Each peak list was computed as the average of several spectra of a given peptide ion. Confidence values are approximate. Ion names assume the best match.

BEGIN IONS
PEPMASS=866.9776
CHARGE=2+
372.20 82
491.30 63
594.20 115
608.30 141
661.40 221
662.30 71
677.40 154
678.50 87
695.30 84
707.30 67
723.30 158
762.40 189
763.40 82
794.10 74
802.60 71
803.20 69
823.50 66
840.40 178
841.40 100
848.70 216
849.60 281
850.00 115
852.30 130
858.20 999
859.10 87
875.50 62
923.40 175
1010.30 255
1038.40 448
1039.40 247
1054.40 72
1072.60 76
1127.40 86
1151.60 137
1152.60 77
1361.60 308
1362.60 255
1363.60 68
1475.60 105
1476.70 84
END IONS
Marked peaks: 491.30 (y4), 661.40 (y6 +GI), 762.40 (y7 +T), 875.50 (y8 +L), 1038.40 (y9 +Y), 1151.60 (y10 +L), 1361.60 (y12 +PL), 1475.60 (y13 +N), 802.60 (y14(2+) +K), 372.20 (b3 +EKN), 695.30 (b6 +PLL), 1072.60 (b9 +YLT), 677.40 (b6-18), 840.40 (b7-18), 1054.40 (b9-18), 662.30 (y6 isotope), 678.50 (b6-18 isotope), 763.40 (y7 isotope), 1039.40 (y9 isotope), 1152.60 (y10 isotope), 1362.60 (y12 isotope), 1476.70 (y13 isotope)
Peptide matches:
1. EKNPLLYLTGIQTDK, confident
Mods: none; Calculated monoisotopic mass: 1731.9407 Da; Matched intensity: 50%

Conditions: Sample source (organism): Rattus norvegicus. Precursors were fragmented using CID. The fragment scans are low resolution (about ±0.5 m/z).